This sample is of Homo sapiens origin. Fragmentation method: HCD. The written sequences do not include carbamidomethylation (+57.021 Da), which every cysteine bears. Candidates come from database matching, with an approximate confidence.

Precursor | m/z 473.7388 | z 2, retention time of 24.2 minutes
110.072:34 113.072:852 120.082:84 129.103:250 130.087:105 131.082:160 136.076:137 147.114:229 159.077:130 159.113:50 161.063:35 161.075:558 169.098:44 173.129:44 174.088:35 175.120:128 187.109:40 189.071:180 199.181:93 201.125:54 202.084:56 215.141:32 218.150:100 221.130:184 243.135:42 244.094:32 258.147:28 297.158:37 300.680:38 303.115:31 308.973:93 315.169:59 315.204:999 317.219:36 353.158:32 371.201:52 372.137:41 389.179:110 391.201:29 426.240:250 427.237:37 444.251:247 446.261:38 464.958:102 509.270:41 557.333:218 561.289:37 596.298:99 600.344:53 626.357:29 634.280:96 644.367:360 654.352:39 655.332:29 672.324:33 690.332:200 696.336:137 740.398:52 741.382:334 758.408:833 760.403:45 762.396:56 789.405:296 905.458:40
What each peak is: 147.114 = y_1; 218.150 = y_2; 315.204 = y_3; 444.251 = y_4; 557.333 = y_5; 644.367 = y_6; 758.408 = y_7; 189.071 = b_2; 303.115 = b_3; 129.103 = y_1-H2O; 130.087 = y_1-NH3; 201.125 = y_2-NH3; 426.240 = y_4-H2O; 626.357 = y_6-H2O; 740.398 = y_7-H2O; 741.382 = y_7-NH3; 372.137 = b_4-H2O; 161.075 = a_2; 169.098 = PA internal; 174.088 = NS-CO internal; 202.084 = NS internal; 215.141 = IE-CO internal; 243.135 = IE internal; 297.158 = NSI-H2O internal; 315.169 = NSI internal
Sequence: GMNSIEPAK
Confidence in the match: very strong
Modified residues: none; Mass error: +4.3 ppm; Cleavages seen: 7 of 8; Protein match: Solute carrier family 2, facilitated glucose transporter member 14 (SLC2A14, Q8TDB8); Species: Homo sapiens; Precursor neutral mass: 945.463 Da; Stretches of unproven order: G1-M2